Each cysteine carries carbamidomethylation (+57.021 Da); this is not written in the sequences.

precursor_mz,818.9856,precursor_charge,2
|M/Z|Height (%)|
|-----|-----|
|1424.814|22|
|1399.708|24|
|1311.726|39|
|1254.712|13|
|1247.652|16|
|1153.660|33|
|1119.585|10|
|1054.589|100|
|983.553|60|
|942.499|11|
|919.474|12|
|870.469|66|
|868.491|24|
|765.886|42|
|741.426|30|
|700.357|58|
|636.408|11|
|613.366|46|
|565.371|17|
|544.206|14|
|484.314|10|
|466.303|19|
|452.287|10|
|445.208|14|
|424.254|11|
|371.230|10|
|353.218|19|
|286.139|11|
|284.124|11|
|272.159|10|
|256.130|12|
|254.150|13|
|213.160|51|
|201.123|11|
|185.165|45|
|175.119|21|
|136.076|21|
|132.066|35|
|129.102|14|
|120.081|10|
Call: unknown
Precursor neutral mass: 1635.957 Da

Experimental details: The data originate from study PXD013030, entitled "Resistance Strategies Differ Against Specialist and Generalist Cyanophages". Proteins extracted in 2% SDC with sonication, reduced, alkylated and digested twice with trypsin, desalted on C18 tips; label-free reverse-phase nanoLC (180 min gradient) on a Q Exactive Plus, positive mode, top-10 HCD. Sample details: organism: Synechococcus; treatment: cyanophage infection. Protein cleavage by trypsin. Note that fragmentation was by HCD.